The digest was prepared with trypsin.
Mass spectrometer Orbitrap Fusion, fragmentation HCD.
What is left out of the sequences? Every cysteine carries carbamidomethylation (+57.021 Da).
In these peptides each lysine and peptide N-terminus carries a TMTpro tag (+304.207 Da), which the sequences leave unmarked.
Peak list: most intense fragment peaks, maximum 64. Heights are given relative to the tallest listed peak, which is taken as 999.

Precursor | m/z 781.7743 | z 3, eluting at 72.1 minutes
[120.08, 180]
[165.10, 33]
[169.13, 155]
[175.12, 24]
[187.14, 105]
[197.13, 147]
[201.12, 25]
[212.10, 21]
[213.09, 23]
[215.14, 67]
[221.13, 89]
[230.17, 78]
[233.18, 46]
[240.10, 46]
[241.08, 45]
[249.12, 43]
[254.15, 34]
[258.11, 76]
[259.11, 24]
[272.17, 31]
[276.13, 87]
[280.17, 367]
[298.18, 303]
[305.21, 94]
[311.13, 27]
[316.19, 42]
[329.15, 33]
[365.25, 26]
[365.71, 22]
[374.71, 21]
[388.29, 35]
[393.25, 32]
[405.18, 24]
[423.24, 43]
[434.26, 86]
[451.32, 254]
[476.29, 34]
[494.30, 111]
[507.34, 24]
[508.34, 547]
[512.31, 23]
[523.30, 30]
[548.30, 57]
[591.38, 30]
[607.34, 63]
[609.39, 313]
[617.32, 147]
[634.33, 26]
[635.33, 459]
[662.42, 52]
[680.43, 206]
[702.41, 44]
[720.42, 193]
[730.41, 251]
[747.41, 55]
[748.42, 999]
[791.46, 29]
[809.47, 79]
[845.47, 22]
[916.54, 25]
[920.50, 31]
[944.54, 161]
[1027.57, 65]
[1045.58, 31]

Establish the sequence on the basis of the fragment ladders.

Taking the precursor at m/z 781.7743 with its charge of 3+, we get a neutral mass of 2342.301 Da.

y series (read from the C-terminus; start 19.018, water plus a proton):
y1 451.32: +432.30 = K(+304.21)
y2 508.34: +57.02 = G
y3 609.39: +101.05 = T
y4 680.43: +71.04 = A
y5 809.47: +129.04 = E
How far from the last y ion to MH+? 1533.84 = an unresolved gap

Starting from a proton (1.007), the b series reads from the N-terminus:
b1 434.26: +433.25 = E with the terminal +304.21
b ion 548.30: +114.04 = a mass that would fit N, or G + G
b ion 635.33: +87.03 = S
b ion 748.42: +113.09 = L/I
b ion 845.47: +97.05 = P
b ion 944.54: +99.07 = V
b ion 1045.58: +101.04 = T

Across the two ladders, b 1045.58 to the complement of y 809.47: 489.27 = an unresolved gap

Reading, N- to C-terminus: E(114.04 Da)SLPVT(489.27 Da)EATGK (unresolved stretches are given as masses). Mass does not tell L from I, so L stands for either.

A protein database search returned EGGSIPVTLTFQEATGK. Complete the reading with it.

The gap of 114.04 is GG, calculated 114.043.
The gap of 489.27 is LTFQ, calculated 489.259.
Its calculated mass is 2342.298 Da, and the precursor gives 2342.301.

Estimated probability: 99%
Fragment assignments: b5 = 748.42; y2 = 508.34; b4 = 635.33; internal SIP-H2O = 280.17; y3 = 609.39; internal SIP = 298.18; y1 = 451.32; b5-H2O = 730.41; y4 = 680.43; a5 = 720.42; immonium F = 120.08; b7 = 944.54; internal PV-CO = 169.13; internal PV = 197.13; b4-H2O = 617.32; internal TL-CO = 187.14; tag ion = 305.21; internal TF-CO = 221.13; internal FQ = 276.13; b1 = 434.26; y5 = 809.47; internal QE = 258.11; internal TL = 215.14; b8-H2O = 1027.57; a4 = 607.34; b3 = 548.30; y4-H2O = 662.42; internal QE-H2O = 240.10; internal TF = 249.12; internal TLT = 316.19; internal QEA = 329.15; b8 = 1045.58; y6-NH3 = 920.50; y3-H2O = 591.38; y5-H2O = 791.46; internal QEA-H2O = 311.13; internal SI = 201.12; a7 = 916.54; internal FQE = 405.18; internal PVTLT = 512.31; b6 = 845.47